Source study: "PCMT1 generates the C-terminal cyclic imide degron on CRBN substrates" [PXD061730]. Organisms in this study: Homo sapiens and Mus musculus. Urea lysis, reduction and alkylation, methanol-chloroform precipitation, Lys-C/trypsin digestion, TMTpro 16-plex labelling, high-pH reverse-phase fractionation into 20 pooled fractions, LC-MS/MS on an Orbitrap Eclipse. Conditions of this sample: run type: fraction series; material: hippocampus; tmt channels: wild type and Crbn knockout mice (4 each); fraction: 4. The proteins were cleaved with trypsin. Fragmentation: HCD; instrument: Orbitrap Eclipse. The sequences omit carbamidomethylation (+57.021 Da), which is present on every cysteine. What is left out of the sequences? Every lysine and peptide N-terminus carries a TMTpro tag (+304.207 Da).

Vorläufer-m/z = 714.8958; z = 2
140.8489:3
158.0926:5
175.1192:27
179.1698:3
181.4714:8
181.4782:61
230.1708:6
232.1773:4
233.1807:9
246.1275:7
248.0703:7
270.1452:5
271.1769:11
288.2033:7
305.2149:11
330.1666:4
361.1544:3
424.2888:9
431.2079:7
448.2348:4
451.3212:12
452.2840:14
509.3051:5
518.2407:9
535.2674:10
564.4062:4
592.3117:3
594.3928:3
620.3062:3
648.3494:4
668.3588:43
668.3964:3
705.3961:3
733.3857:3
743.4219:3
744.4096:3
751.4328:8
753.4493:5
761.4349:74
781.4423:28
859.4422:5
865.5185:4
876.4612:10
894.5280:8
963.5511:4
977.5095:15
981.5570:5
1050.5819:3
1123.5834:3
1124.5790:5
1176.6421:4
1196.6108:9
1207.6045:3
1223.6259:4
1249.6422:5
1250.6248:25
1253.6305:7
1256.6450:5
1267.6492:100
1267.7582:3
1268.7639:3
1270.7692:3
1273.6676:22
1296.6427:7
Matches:
- FTDLISCIR [very strong, 99%]
Molecular formula: C57[13C]7H106N14[15N]2O18S
Theoretical neutral mass: 1427.7767 Da
Mass error: +0.2 ppm
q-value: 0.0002
Protein match: SLIT-ROBO Rho GTPase-activating protein 1 (Srgap1, Q91Z69)
Position in protein: 574-582
Taxon: Mus musculus
Residues whose order the peaks leave open: none
Explained peaks:
y1-NH3+	158.0926
y1+	175.1192
int. SC	248.0703
y2-NH3+	271.1769
y2+	288.2033
tag ion	305.2149
int. TDL	330.1666
int. ISC	361.1544
a1+	424.2888
y3-NH3+	431.2079
y3+	448.2348
b1+	452.2840
y4-NH3+	518.2407
y4+	535.2674
y5+	648.3494
b3+	668.3588
y6-H2O+	743.4219
y6-NH3+	744.4096
a4+	753.4493
y6+	761.4349
b4+	781.4423
y7-NH3+	859.4422
y7+	876.4612
b5+	894.5280
b6-H2O+	963.5511
y8+	977.5095
b6+	981.5570
b7-H2O+	1123.5834